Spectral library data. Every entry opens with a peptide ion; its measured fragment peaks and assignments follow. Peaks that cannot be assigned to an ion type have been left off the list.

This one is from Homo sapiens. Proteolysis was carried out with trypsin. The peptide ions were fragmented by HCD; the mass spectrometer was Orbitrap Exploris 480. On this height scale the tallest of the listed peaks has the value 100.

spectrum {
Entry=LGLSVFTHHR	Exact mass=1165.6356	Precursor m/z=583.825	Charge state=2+
1053.56  26 y9
996.54  10 y8
883.45  93 y7
866.42  10 y7-NH3
796.42  45 y6
779.39  6 y6-NH3
697.35  100 y5
680.33  7 y5-NH3
550.28  37 y4
527.28  25 y9++
498.77  11 y8++
449.24  22 y3
442.23  25 y7++
398.71  8 y6++
353.22  12 b4-H2O
349.18  16 y5++
312.18  23 y2
284.20  9 b3
258.14  13 internal-GLS
240.13  11 internal-GLS-H2O
201.12  16 internal-LS
187.11  8 internal-SV
175.12  38 y1
173.13  46 internal-LS-CO
171.11  25 b2
159.11  12 internal-SV-CO
143.12  12 a2
120.08  8 imm. F
}
P(correct): 99%